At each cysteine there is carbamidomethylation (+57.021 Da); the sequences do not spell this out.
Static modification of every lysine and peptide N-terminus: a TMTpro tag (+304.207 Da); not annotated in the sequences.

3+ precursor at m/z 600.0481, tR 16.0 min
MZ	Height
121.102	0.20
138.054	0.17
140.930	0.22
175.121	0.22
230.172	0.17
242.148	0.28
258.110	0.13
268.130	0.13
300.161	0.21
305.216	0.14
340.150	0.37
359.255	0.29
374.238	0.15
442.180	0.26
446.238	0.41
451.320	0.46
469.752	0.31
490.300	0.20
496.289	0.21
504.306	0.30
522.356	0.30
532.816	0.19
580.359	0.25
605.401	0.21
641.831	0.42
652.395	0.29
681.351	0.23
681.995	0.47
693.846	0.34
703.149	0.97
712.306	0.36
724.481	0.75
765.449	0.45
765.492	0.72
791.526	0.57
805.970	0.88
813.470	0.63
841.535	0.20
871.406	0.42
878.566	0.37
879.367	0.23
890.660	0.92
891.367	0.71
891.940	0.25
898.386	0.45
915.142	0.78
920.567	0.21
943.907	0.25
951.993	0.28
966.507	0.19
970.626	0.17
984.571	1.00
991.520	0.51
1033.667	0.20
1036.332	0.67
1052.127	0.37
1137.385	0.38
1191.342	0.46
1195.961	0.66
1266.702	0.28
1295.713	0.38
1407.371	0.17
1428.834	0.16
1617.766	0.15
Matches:
#1 FVTILEGVLAK	fairly high
Precursor error: -2.0 ppm; Matched intensity: 14%; Bond coverage: 6 of 10; Protein match: Calcium-dependent secretion activator 1 (CADPS, Q9ULU8); Location: 1185-1195; Organism: Homo sapiens; Observed mass: 1797.122 Da; Order not fixed by the main ion series: F1-T3, G7-L9
Ion assignments: whole tag at 305.216 | y1 at 451.320 | y2 at 522.356 | b3 at 652.395 | b4 at 765.492 | y5 at 791.526 | b5 at 878.566 | y6 at 920.567 | y7 at 1033.667

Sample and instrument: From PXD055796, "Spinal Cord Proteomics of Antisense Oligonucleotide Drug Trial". The sample was prepared from Homo sapiens. Sample details: run type: fraction series; material: spinal cord tissue; extract: high-pH reversed-phase peptide fraction; fraction: 49. The protease used was trypsin. Tandem mass spectra were obtained on Orbitrap Astral by means of HCD fragmentation.